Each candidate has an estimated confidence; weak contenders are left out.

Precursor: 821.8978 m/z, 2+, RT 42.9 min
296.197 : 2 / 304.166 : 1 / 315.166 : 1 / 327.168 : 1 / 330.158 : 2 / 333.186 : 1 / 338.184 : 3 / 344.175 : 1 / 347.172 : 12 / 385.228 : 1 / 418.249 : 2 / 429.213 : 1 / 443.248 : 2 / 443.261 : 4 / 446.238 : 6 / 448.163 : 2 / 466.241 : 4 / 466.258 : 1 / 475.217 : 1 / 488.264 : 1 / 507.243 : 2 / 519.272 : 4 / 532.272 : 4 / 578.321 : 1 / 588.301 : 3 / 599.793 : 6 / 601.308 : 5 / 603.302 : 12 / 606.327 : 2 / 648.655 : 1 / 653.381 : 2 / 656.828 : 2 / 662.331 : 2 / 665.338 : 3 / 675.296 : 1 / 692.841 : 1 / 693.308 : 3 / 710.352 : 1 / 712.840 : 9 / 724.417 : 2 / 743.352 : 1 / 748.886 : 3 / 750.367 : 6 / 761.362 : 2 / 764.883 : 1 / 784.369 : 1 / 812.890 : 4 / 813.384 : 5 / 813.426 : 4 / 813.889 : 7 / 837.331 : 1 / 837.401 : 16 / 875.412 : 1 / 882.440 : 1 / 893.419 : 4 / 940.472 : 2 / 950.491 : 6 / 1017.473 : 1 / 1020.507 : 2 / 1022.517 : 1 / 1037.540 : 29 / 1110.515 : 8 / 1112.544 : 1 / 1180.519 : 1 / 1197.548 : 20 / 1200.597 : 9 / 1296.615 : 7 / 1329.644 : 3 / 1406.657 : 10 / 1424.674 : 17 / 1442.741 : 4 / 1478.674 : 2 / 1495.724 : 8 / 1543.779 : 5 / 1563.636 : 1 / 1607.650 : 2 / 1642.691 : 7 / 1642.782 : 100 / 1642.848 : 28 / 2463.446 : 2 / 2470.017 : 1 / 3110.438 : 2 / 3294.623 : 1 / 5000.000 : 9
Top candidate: FAQVSC(cam)LSFHQYR
Certainty: firm, 99%
Modifications: carbamidomethylation on C6 | Molecular formula: C74H107N21O20S | Backbone bonds with an ion: 11 of 12 | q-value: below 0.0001 | Residues whose order the peaks leave open: Y12-R13
Marked peaks: 315.166 is internal QVS, 338.184 is y2, 347.172 is b3, 429.213 is b4-NH3, 446.238 is b4, 466.241 is y3, 603.302 is y4, 675.296 is b6-H2O, 693.308 is b6, 712.840 is y11++, 750.367 is y5, 812.890 is precursor-H2O++, 813.384 is precursor-NH3++, 813.889 is precursor-NH3++ isotope, 837.401 is y6, 875.412 is b8-H2O, 893.419 is b8, 950.491 is y7, 1110.515 is y8, 1180.519 is y9-NH3, 1197.548 is y9, 1296.615 is y10, 1406.657 is y11-H2O, 1424.674 is y11, 1478.674 is y12-NH3, 1495.724 is y12, 1642.782 is precursor

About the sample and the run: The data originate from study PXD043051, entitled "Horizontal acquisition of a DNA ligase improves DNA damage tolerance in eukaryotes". Taxon: Adineta vaga. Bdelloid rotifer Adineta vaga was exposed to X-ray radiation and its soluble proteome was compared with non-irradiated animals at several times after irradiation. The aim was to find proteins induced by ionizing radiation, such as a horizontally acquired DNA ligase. Proteolysis: trypsin. Acquisition was done on timsTOF Pro.